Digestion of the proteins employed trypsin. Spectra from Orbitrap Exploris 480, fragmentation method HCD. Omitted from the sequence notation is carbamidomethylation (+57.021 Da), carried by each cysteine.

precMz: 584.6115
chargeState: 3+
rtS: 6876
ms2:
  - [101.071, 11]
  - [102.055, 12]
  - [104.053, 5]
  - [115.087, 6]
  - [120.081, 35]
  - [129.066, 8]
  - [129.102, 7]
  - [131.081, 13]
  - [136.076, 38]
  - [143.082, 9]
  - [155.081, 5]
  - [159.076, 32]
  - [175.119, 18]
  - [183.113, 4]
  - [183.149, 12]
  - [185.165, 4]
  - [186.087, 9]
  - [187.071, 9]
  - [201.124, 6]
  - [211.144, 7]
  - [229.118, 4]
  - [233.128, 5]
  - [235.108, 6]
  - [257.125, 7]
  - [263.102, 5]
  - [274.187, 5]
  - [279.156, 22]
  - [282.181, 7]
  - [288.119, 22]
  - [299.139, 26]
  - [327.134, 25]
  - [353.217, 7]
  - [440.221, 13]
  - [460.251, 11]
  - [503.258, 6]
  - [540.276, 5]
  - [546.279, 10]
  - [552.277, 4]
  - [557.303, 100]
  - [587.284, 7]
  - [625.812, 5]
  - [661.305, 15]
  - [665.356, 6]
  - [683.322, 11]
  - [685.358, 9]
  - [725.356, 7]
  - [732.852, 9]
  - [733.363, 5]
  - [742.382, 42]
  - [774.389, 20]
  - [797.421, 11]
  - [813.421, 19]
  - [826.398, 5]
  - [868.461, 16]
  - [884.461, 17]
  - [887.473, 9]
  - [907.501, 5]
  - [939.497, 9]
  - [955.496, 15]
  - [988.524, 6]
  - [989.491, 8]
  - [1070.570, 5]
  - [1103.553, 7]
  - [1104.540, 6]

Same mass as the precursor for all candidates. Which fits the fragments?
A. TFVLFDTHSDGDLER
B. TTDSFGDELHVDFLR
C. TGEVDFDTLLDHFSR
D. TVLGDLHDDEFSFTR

Pick C, TGEVDFDTLLDHFSR. Matching b and y ions: 1 for A, 1 for B, 13 for C and 2 for D.

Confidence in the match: secure
Marked peaks: 102.055 = E immonium, 120.081 = F immonium, 131.081 = a2, 159.076 = b2, 175.119 = y1, 288.119 = b3, 546.279 = y4, 552.277 = y9(2+), 625.812 = y10(2+), 661.305 = y5, 683.322 = y11(2+), 732.852 = y12(2+), 774.389 = y6, 887.473 = y7, 988.524 = y8, 1103.553 = y9
Probable co-eluting peptide: YYLFPLAAAGQPGVER [z=3] - 327.134 = b2, 440.221 = b3, 460.251 = y4, 557.303 = y5, 587.284 = b4, 685.358 = y6, 742.382 = y7, 797.421 = b6, 813.421 = y8, 868.461 = b7, 884.461 = y9, 939.497 = b8, 955.496 = y10